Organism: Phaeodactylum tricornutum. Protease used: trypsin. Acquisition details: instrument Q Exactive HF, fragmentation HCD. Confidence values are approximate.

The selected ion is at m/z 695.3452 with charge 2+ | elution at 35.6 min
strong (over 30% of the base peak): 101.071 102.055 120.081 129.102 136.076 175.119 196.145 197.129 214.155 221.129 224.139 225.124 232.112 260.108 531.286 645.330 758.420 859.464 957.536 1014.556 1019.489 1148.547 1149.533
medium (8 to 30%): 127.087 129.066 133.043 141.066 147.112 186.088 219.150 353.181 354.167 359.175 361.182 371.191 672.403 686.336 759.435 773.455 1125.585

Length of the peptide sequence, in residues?
Residues: 12.

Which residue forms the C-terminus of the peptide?
Arginine (R)

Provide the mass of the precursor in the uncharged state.
The calculation (m/z − 1.00728) × 2 returns 1388.676 Da.

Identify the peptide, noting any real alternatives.
1) QLEC[+57.0215]TINGIGER, 99%

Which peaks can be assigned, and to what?
  175.119 y1+
  1148.547 y10+
  645.330 y6+
  224.139 b2-H2O+
  101.071 a1+
  1019.489 y9+
  214.155 a2+
  758.420 y7+
  859.464 y8+
  225.124 b2-NH3+
  531.286 y5+
  102.055 E immonium
  361.182 y3+
  354.167 b3-NH3+
  133.043 C(cam) immonium
  353.181 b3-H2O+
  686.336 p-H2O++
  371.191 b3+

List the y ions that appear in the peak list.
y1, y3, y5, y6, y7, y8, y9 and y10.